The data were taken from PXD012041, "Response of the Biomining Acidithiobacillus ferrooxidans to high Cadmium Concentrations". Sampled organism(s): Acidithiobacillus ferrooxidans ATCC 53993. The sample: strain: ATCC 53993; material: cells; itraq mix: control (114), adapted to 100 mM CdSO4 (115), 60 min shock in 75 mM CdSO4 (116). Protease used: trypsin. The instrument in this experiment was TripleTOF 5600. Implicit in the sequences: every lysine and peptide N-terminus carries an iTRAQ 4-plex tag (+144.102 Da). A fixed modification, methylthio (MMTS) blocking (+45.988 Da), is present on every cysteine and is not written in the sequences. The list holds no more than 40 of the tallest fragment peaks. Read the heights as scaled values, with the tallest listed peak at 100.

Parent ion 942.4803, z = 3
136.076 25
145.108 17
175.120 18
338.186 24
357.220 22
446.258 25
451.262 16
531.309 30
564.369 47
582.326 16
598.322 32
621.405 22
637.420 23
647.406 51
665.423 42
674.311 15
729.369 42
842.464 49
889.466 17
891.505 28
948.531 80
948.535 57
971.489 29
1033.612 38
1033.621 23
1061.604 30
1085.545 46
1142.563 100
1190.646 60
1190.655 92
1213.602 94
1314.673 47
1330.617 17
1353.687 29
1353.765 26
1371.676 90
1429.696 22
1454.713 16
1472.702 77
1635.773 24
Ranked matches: {"FKTPEGLEYTGTAGNELMFIYR": "high"}
Modified residues: only the fixed ones | Molecular formula: C124[13C]6H197N29[15N]2O37S | Monoisotopic mass: 2824.4349 Da | Cleavages seen: 19 of 21 | Measured neutral mass: 2824.419 Da
Peaks accounted for: Imm-Y at 136.076, whole tag at 145.108, y1 at 175.120, y2 at 338.186, b5 2+ at 446.258, y3 at 451.262, b7 2+ at 531.309, b2 at 564.369, y4 at 598.322, a3 at 637.420, b3-H2O at 647.406, b3 at 665.423, y5 at 729.369, y6 at 842.464, b5 at 891.505, b6 at 948.535, y7 at 971.489, a7 at 1033.621, b7 at 1061.604, y8 at 1085.545, y9 at 1142.563, b8 at 1190.655, y10 at 1213.602, y11 at 1314.673, y12-H2O at 1353.687, y12 at 1371.676, y13-H2O at 1454.713, y13 at 1472.702, y14 at 1635.773